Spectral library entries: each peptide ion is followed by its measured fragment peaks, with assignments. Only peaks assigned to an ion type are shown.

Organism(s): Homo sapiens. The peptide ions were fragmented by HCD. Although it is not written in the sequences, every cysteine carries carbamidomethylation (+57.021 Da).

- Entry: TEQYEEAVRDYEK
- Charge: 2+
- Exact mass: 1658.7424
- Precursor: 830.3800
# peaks
(129.103,1000) y1-H2O
(130.086,465) y1-NH3
(136.076,458) immonium Y
(147.113,559) y1
(203.103,484) a2
(231.097,433) b2
(341.147,148) b3-H2O
(359.159,260) b3
(439.220,202) y3
(710.349,180) y5
(880.452,244) y7
(1009.491,699) y8
(1138.543,607) y9
Estimated probability: 99%

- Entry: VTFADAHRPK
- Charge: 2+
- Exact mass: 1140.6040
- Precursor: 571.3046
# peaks
(84.081,258) immonium K-NH3
(110.072,170) immonium H
(120.081,797) immonium F
(129.102,497) y1-H2O
(130.086,110) y1-NH3
(147.113,356) y1
(173.129,502) a2
(183.113,160) b2-H2O
(201.123,504) b2
(221.129,79) internal-TF-CO
(244.166,338) y2
(249.124,81) internal-TF
(330.181,287) b3-H2O
(334.140,106) internal-FAD
(397.718,159) y7++
(400.267,216) y3
(471.252,1000) y8++
(521.775,753) y9++
(537.328,279) y4
(562.309,265) precursor-H2O++
(608.363,389) y5
(723.389,507) y6
(742.350,88) b7
(794.427,551) y7
(898.453,193) b8
(941.496,591) y8
(1042.547,91) y9
Estimated probability: 90%

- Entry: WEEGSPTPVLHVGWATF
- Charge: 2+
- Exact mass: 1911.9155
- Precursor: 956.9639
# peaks
(110.071,101) immonium H
(120.081,210) immonium F
(159.091,741) immonium W
(166.086,117) y1
(171.113,106) internal-PT-CO
(173.092,130) internal-AT
(199.107,120) internal-PT
(267.133,353) y2
(288.134,360) a2
(316.129,847) b2
(403.145,88) internal-EEGS
(445.171,253) b3
(447.269,103) internal-PVLH
(546.341,165) internal-PVLHV
(561.230,119) a5
(571.214,275) b5-H2O
(589.224,144) b5
(645.374,177) internal-PTPVLH
(769.311,82) b7-H2O
(817.397,352) y7
(930.485,176) y8
(1126.603,689) y10
(1233.591,74) b11
(1306.692,206) y12-H2O
(1324.702,1000) y12
(1389.674,75) b13
(1411.738,140) y13
(1468.756,227) y14
(1579.797,84) y15-H2O
(1597.793,203) y15
Estimated probability: 99%

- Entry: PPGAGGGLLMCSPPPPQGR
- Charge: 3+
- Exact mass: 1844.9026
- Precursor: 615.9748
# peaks
(175.119,39) y1
(195.113,36) b2
(226.119,78) internal-PGA
(283.140,138) internal-PQG
(323.172,50) b4
(326.182,25) y6++
(340.162,83) internal-PGAGG
(380.195,42) b5
(440.226,26) y4-NH3
(457.252,70) y4
(537.279,107) y5-NH3
(554.305,196) y5
(634.330,42) y6-NH3
(651.358,270) y6
(705.356,39) y13++
(748.410,1000) y7
(1409.705,86) y13
Estimated probability: 99%